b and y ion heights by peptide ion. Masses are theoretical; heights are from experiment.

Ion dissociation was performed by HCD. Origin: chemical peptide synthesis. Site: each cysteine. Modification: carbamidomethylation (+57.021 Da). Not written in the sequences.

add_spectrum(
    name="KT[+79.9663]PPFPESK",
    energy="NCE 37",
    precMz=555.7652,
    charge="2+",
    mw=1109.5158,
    peakList=[
    (147.1128,10,"y1"),
    (234.1448,33,"y2"),
    (310.1162,32,"b2"),
    (352.6843,3,"y6++"),
    (363.1874,2,"y3"),
    (401.2107,12,"y7++"),
    (460.2402,59,"y4"),
    (607.3086,10,"y5"),
    (651.2902,7,"b5"),
    (704.3614,33,"y6"),
    (801.4141,100,"y7"),
    (877.3856,1,"b7")
]
)

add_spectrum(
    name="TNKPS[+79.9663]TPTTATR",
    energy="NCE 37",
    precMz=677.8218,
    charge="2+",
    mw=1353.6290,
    peakList=[
    (175.1190,29,"y1"),
    (216.0979,53,"b2"),
    (276.1666,7,"y2"),
    (344.1928,15,"b3"),
    (347.2037,8,"y3"),
    (441.2456,7,"b4"),
    (506.2290,11,"y9++"),
    (549.2991,6,"y5"),
    (570.2764,21,"y10++"),
    (646.3519,100,"y6"),
    (747.3995,46,"y7"),
    (1011.4507,11,"y9")
]
)

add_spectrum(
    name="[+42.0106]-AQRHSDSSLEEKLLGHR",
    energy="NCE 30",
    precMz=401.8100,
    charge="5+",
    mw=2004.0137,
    peakList=[
    (156.5926,11,"y2++"),
    (175.1190,35,"y1"),
    (185.1033,6,"y3++"),
    (241.6453,8,"y4++"),
    (241.8257,1,"y6+++"),
    (242.1135,2,"b2"),
    (268.1404,13,"b4++"),
    (298.1874,5,"y5++"),
    (311.6564,11,"b5++"),
    (312.1779,17,"y2"),
    (342.1651,1,"b9+++"),
    (362.2348,13,"y6++"),
    (369.1699,29,"b6++"),
    (369.1993,66,"y3"),
    (398.2146,17,"b3"),
    (412.6859,43,"b7++"),
    (426.7561,8,"y7++"),
    (456.2019,47,"b8++"),
    (482.2834,100,"y4"),
    (491.2774,13,"y8++"),
    (508.5865,3,"b13+++"),
    (512.7440,8,"b9++"),
    (535.2736,11,"b4"),
    (547.8195,7,"y9++"),
    (577.2653,12,"b10++"),
    (591.3355,5,"y10++"),
    (595.3674,49,"y5"),
    (622.3056,3,"b5"),
    (634.8515,3,"y11++"),
    (641.7866,7,"b11++"),
    (705.8340,1,"b12++"),
    (723.4624,8,"y6"),
    (737.3325,6,"b6"),
    (824.3646,2,"b7"),
    (852.5050,3,"y7"),
    (911.3966,7,"b8"),
    (981.5476,2,"y8"),
    (1153.5232,1,"b10")
]
)

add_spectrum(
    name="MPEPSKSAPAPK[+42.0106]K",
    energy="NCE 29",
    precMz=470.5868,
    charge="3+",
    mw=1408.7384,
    peakList=[
    (147.1128,14,"y1"),
    (207.6392,1,"y3++"),
    (229.1005,7,"b2"),
    (291.6841,38,"y5++"),
    (317.2183,6,"y2"),
    (327.2027,2,"y6++"),
    (358.1431,15,"b3"),
    (414.2711,69,"y3"),
    (414.6996,2,"b8++"),
    (434.7662,6,"y8++"),
    (478.2822,5,"y9++"),
    (485.3082,13,"y4"),
    (526.8086,100,"y10++"),
    (582.3610,60,"y5"),
    (591.3299,11,"y11++"),
    (632.3237,2,"b12++"),
    (639.8563,50,"y12++"),
    (653.3981,8,"y6"),
    (670.3229,2,"b6"),
    (740.4301,16,"y7"),
    (828.3920,6,"b8"),
    (868.5251,4,"y8"),
    (955.5571,3,"y9"),
    (1052.6099,16,"y10")
]
)

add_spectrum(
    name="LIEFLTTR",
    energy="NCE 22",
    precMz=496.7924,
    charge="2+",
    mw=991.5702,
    peakList=[
    (175.1190,1,"y1"),
    (227.1754,54,"b2"),
    (276.1666,3,"y2"),
    (356.2180,13,"b3"),
    (377.2143,13,"y3"),
    (383.7083,3,"y6++"),
    (440.2504,4,"y7++"),
    (490.2984,12,"y4"),
    (503.2864,4,"b4"),
    (616.3705,2,"b5"),
    (637.3668,26,"y5"),
    (766.4094,100,"y6"),
    (879.4935,5,"y7")
]
)

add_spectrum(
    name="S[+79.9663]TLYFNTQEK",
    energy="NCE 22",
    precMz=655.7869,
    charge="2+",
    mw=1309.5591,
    peakList=[
    (147.1128,4,"y1"),
    (269.0533,6,"b2"),
    (276.1554,4,"y2"),
    (382.1374,31,"b3"),
    (404.2140,3,"y3"),
    (465.2218,5,"y7++"),
    (505.2617,7,"y4"),
    (521.7639,8,"y8++"),
    (545.2007,9,"b4"),
    (619.3046,21,"y5"),
    (692.2691,1,"b5"),
    (766.3730,62,"y6"),
    (929.4363,100,"y7"),
    (1042.5204,11,"y8"),
    (1143.5681,1,"y9")
]
)

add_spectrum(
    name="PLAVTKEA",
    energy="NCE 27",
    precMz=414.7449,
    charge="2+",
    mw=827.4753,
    peakList=[
    (211.1441,55,"b2"),
    (219.0975,4,"y2"),
    (282.1812,27,"b3"),
    (347.1925,18,"y3"),
    (366.2185,1,"y7++"),
    (370.2211,18,"b7++"),
    (381.2496,10,"b4"),
    (448.2402,30,"y4"),
    (482.2973,7,"b5"),
    (547.3086,22,"y5"),
    (610.3923,4,"b6"),
    (618.3457,100,"y6"),
    (731.4298,37,"y7")
]
)

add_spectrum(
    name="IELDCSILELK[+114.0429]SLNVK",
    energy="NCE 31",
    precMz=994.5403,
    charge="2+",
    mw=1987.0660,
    peakList=[
    (147.1128,10,"y1"),
    (243.1339,66,"b2"),
    (246.1812,8,"y2"),
    (356.2180,11,"b3"),
    (360.2242,24,"y3"),
    (471.2449,14,"b4"),
    (473.3082,14,"y4"),
    (560.3402,51,"y5"),
    (631.2756,5,"b5"),
    (718.3076,20,"b6"),
    (759.4214,5,"y12++"),
    (802.4781,45,"y6"),
    (816.9349,6,"y13++"),
    (831.3917,18,"b7"),
    (873.4769,19,"y14++"),
    (915.5622,50,"y7"),
    (937.9982,13,"y15++"),
    (944.4758,6,"b8"),
    (1044.6047,59,"y8"),
    (1073.5183,12,"b9"),
    (1157.6888,100,"y9"),
    (1270.7729,26,"y10"),
    (1357.8049,27,"y11"),
    (1517.8356,13,"y12"),
    (1632.8625,13,"y13"),
    (1745.9467,8,"y14")
]
)

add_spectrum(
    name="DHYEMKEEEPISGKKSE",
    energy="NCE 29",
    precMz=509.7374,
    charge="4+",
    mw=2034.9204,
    peakList=[
    (148.0604,31,"y1"),
    (253.0931,49,"b2"),
    (274.6556,6,"y5++"),
    (318.1716,34,"y6++"),
    (363.1874,14,"y3"),
    (416.1565,11,"b3"),
    (423.2400,31,"y8++"),
    (454.2367,9,"y12+++"),
    (467.1922,6,"b7++"),
    (487.7613,3,"y9++"),
    (497.9168,34,"y13+++"),
    (531.7135,11,"b8++"),
    (540.9310,3,"y14+++"),
    (545.1990,31,"b4"),
    (548.3038,23,"y5"),
    (552.2826,11,"y10++"),
    (595.2855,40,"y15+++"),
    (596.2348,97,"b9++"),
    (616.8039,31,"y11++"),
    (635.3359,100,"y6"),
    (644.7612,54,"b10++"),
    (676.2396,20,"b5"),
    (680.8514,9,"y12++"),
    (701.3032,9,"b11++"),
    (746.3716,6,"y13++"),
    (748.4199,6,"y7"),
    (845.4727,9,"y8")
]
)

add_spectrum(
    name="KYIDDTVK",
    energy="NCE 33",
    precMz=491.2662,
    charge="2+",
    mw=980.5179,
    peakList=[
    (147.1128,72,"y1"),
    (246.1812,12,"y2"),
    (292.1656,10,"b2"),
    (347.2289,18,"y3"),
    (405.2496,4,"b3"),
    (462.2558,22,"y4"),
    (520.2766,4,"b4"),
    (577.2828,28,"y5"),
    (635.3035,8,"b5"),
    (690.3668,70,"y6"),
    (736.3512,10,"b6"),
    (835.4196,10,"b7"),
    (853.4302,100,"y7")
]
)

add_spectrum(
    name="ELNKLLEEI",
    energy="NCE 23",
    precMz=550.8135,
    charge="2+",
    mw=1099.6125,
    peakList=[
    (132.1019,78,"y1"),
    (243.1339,100,"b2"),
    (261.1445,38,"y2"),
    (356.2236,3,"b6++"),
    (357.1768,3,"b3"),
    (390.1871,27,"y3"),
    (420.7449,4,"b7++"),
    (429.7502,1,"y7++"),
    (485.2718,36,"b4"),
    (503.2711,12,"y4"),
    (598.3559,16,"b5"),
    (616.3552,7,"y5"),
    (711.4399,29,"b6"),
    (744.4502,11,"y6"),
    (840.4825,47,"b7"),
    (858.4931,52,"y7"),
    (969.5251,47,"b8"),
    (971.5771,2,"y8")
]
)

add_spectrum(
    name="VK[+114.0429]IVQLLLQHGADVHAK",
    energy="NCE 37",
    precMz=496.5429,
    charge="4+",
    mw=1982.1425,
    peakList=[
    (147.1128,25,"y1"),
    (214.1186,10,"y6+++"),
    (218.1499,53,"y2"),
    (227.6423,3,"y4++"),
    (277.6867,8,"b4++"),
    (285.1557,1,"y5++"),
    (341.7159,7,"b5++"),
    (342.2136,46,"b2"),
    (355.2088,36,"y3"),
    (417.7145,88,"y8++"),
    (454.2773,54,"y4"),
    (455.2976,100,"b3"),
    (481.7438,13,"y9++"),
    (538.2858,48,"y10++"),
    (554.3660,58,"b4"),
    (569.3042,13,"y5"),
    (594.8278,44,"y11++"),
    (640.3413,12,"y6"),
    (651.3699,22,"y12++"),
    (682.4246,43,"b5"),
    (697.3628,91,"y7"),
    (715.3992,4,"y13++"),
    (764.9333,2,"y14++"),
    (795.5087,18,"b6"),
    (834.4217,91,"y8"),
    (962.4802,10,"y9"),
    (1075.5643,10,"y10"),
    (1188.6484,3,"y11")
]
)

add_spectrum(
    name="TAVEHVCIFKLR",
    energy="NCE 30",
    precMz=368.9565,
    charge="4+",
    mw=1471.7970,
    peakList=[
    (173.0921,22,"b2"),
    (175.1190,47,"y1"),
    (208.6526,3,"y3++"),
    (226.1550,3,"y5+++"),
    (282.1868,15,"y4++"),
    (288.2030,47,"y2"),
    (358.2077,48,"y8+++"),
    (401.2219,7,"y9+++"),
    (416.2980,72,"y3"),
    (418.7442,23,"y6++"),
    (434.2447,14,"y10+++"),
    (457.9237,12,"y11+++"),
    (468.2784,28,"y7++"),
    (536.8079,81,"y8++"),
    (563.3664,83,"y4"),
    (601.3292,46,"y9++"),
    (650.8633,11,"y10++"),
    (676.4504,35,"y5"),
    (836.4811,100,"y6"),
    (935.5495,62,"y7")
]
)